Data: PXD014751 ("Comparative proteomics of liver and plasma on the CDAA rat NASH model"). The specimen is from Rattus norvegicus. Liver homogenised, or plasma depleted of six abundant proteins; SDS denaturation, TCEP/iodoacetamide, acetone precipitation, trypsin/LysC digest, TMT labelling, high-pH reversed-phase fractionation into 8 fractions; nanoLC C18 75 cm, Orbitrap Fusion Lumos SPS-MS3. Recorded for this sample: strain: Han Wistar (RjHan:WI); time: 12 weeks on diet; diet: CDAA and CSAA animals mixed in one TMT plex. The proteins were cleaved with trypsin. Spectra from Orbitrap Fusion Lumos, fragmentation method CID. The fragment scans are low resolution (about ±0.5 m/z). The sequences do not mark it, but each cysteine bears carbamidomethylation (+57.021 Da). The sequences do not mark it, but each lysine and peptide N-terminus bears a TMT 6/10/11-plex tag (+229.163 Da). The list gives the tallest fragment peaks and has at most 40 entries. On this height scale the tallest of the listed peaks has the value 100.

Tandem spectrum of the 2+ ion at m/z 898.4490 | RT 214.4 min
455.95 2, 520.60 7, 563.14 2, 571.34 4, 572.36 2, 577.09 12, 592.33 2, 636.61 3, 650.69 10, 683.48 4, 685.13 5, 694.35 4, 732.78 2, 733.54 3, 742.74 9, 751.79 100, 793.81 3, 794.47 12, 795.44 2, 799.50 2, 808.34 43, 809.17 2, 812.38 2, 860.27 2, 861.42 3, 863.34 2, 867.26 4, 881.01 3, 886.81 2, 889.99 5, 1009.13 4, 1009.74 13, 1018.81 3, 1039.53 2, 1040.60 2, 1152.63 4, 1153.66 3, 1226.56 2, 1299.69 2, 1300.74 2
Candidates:
#1 DLISHDELFSDIY, probability 99%
Formula: C79[13C]4H123N16[15N]O27 | Theoretical neutral mass: 1794.8879 Da | Error: -2.5 ppm | Share of listed intensity explained: 64% | Precursor neutral mass: 1794.883 Da | Termini: one end was not made by the enzyme
Peaks accounted for: 571.34: b3+ | 577.09: b8++ | 650.69: b9++ | 742.74: b11-H2O++ | 751.79: b11++ | 808.34: b12++ | 1039.53: b7+ | 1152.63: b8+ | 1153.66: b8+ isotope | 1299.69: b9+